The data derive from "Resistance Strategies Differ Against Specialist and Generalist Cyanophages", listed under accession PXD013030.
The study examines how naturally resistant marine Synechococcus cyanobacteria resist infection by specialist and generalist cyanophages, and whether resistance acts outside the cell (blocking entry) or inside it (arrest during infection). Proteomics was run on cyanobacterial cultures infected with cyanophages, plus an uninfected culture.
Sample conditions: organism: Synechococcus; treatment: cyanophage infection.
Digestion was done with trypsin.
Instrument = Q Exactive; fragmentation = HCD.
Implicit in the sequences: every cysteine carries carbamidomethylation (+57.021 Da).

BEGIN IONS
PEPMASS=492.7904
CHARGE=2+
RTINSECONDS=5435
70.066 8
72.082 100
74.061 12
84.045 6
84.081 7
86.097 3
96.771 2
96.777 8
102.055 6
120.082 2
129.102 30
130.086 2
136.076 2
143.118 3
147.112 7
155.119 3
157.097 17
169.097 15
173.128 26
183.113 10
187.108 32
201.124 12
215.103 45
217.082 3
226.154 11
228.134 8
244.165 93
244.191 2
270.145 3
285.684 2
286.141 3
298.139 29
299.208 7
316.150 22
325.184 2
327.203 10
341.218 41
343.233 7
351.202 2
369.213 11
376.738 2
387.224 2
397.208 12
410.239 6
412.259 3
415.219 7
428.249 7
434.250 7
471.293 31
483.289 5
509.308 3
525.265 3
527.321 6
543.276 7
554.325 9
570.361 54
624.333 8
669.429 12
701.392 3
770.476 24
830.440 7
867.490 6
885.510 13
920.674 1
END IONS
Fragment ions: 147.112 y1 +K, 244.165 y2 +P, 343.233 y3 +V, 471.293 y5 +GA, 570.361 y6 +V, 285.684 y6^2+, 669.429 y7 +V, 770.476 y8 +T, 885.510 y9 +D, 215.103 b2 +VD, 316.150 b3 +T, 415.219 b4 +V, 129.102 y1-H2O, 130.086 y1-NH3, 226.154 y2-H2O, 376.738 y8-H2O^2+, 867.490 y9-H2O, 434.250 y9-H2O^2+, 298.139 b3-H2O, 397.208 b4-H2O, 624.333 b7-H2O, 187.108 a2, 387.224 a4, 157.097 int VG, 173.128 int TV-CO, 183.113 int TV-H2O, 201.124 int TV, 217.082 int DT, 228.134 int VGA, 325.184 int GAVP, 327.203 int VVGA, 70.066 imm P, 72.082 imm V, 74.061 imm T, 84.081 imm K-NH3
ID: VDTVVGAVPK (very high, 99%)
Mods: none | Chemical formula: C44H77N11O14 | Error: +1.1 ppm | Measured neutral mass: 983.566 Da | Order not shown by the fragments: G6-A7